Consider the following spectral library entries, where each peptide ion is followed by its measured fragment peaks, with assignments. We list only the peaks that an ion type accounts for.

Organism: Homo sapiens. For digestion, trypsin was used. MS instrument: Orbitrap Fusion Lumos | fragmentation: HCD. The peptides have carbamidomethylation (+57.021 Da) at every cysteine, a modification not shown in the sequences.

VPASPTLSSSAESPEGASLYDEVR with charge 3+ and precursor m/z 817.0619
mass=227.102, height=236 (int(PE))
mass=274.187, height=127 (y2)
mass=284.124, height=186 (int(PEG))
mass=355.161, height=128 (int(PEGA))
mass=403.229, height=125 (y3)
mass=518.257, height=150 (y4)
mass=618.299, height=649 (y11^2+)
mass=666.382, height=210 (b7)
mass=681.320, height=518 (y5)
mass=794.404, height=284 (y6)
mass=881.436, height=827 (y7)
mass=909.467, height=168 (b10-18)
mass=952.473, height=262 (y8)
mass=998.515, height=200 (b11)
mass=1009.494, height=874 (y9)
mass=1127.557, height=252 (b12)
mass=1138.536, height=346 (y10)
mass=1196.578, height=271 (b13-18)
mass=1214.589, height=297 (b13)
mass=1235.589, height=1000 (y11)
mass=1322.621, height=176 (y12)
mass=1323.625, height=178 (y12 M+1)
Chance of being right: 0.99

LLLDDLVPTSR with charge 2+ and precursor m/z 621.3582
mass=175.119, height=20 (y1)
mass=199.180, height=407 (a2)
mass=201.123, height=17 (int(LD-28))
mass=227.175, height=374 (b2)
mass=229.118, height=33 (int(LD))
mass=328.187, height=21 (int(DLV))
mass=340.259, height=36 (b3)
mass=342.202, height=28 (int(LLD))
mass=344.145, height=95 (int(LDD))
mass=455.286, height=35 (b4)
mass=457.229, height=104 (int(LLDD))
mass=460.251, height=662 (y4)
mass=542.319, height=13 (a5)
mass=552.303, height=33 (b5-18)
mass=556.298, height=61 (y10-17^2+)
mass=559.320, height=286 (y5)
mass=570.313, height=77 (b5)
mass=655.402, height=18 (a6)
mass=672.404, height=201 (y6)
mass=683.398, height=29 (b6)
mass=787.430, height=304 (y7)
mass=884.445, height=16 (y8-18)
mass=902.456, height=758 (y8)
mass=997.529, height=25 (y9-18)
mass=1015.540, height=1000 (y9)
mass=1128.625, height=79 (y10)
Chance of being right: 0.99

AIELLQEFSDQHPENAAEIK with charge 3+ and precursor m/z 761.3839
mass=157.133, height=448 (a2)
mass=185.128, height=482 (b2)
mass=215.139, height=129 (int(IE-28))
mass=243.134, height=148 (int(IE))
mass=260.197, height=175 (y2)
mass=314.171, height=606 (b3)
mass=427.255, height=345 (b4)
mass=669.818, height=167 (y12^2+)
mass=743.353, height=499 (y13^2+)
mass=798.866, height=215 (y14-18^2+)
mass=807.873, height=514 (y14^2+)
mass=862.896, height=138 (y15-18^2+)
mass=863.390, height=673 (y15-17^2+)
mass=871.449, height=1000 (y8)
mass=871.905, height=460 (y15^2+)
mass=928.444, height=740 (y16^2+)
mass=984.985, height=333 (y17^2+)
mass=1008.509, height=194 (y9)
mass=1040.997, height=169 (y18-17^2+)
mass=1049.507, height=384 (y18^2+)
mass=1338.625, height=190 (y12)
mass=1485.699, height=151 (y13)
Chance of being right: 0.99

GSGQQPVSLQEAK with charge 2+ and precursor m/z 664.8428
mass=145.060, height=40 (b2)
mass=184.071, height=24 (b3-18)
mass=186.087, height=85 (int(GQ))
mass=218.149, height=29 (y2)
mass=273.119, height=34 (int(SGQ))
mass=312.129, height=58 (b4-18)
mass=313.113, height=29 (b4-17)
mass=330.140, height=102 (b4)
mass=440.188, height=51 (b5-18)
mass=441.172, height=35 (b5-17)
mass=458.198, height=61 (b5)
mass=475.251, height=55 (y4)
mass=491.271, height=51 (y9-18^2+)
mass=588.334, height=54 (y5)
mass=654.342, height=40 (int(PVSLQE))
mass=675.366, height=150 (y6)
mass=774.434, height=60 (y7)
mass=871.487, height=1000 (y8)
mass=981.535, height=42 (y9-18)
mass=982.518, height=140 (y9-17)
mass=999.544, height=95 (y9)
Chance of being right: 0.99

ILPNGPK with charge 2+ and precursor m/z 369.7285
mass=84.081, height=60 (immonium K-17)
mass=86.096, height=534 (immonium L/I)
mass=129.102, height=81 (y1-18)
mass=130.086, height=31 (y1-17)
mass=147.113, height=28 (y1)
mass=155.081, height=32 (int(GP))
mass=199.180, height=414 (a2)
mass=212.103, height=29 (int(PN))
mass=226.155, height=34 (y2-18)
mass=227.175, height=71 (b2)
mass=244.165, height=96 (y2)
mass=256.645, height=59 (y5^2+)
mass=269.124, height=51 (int(PNG))
mass=301.187, height=194 (y3)
mass=366.177, height=16 (int(PNGP))
mass=398.203, height=61 (y4-17)
mass=415.229, height=107 (y4)
mass=495.255, height=150 (y5-17)
mass=512.282, height=1000 (y5)
mass=625.366, height=115 (y6)
Chance of being right: 0.99

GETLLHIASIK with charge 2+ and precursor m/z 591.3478
mass=129.102, height=510 (y1-18)
mass=147.113, height=425 (y1)
mass=187.071, height=253 (b2)
mass=270.108, height=214 (b3-18)
mass=288.119, height=363 (b3)
mass=383.193, height=233 (b4-18)
mass=418.266, height=290 (y4)
mass=498.316, height=527 (y9^2+)
mass=531.350, height=268 (y5)
mass=651.345, height=198 (b6)
mass=668.409, height=1000 (y6)
mass=781.493, height=840 (y7)
mass=835.468, height=321 (b8)
mass=894.577, height=354 (y8)
mass=995.625, height=339 (y9)
Chance of being right: 0.99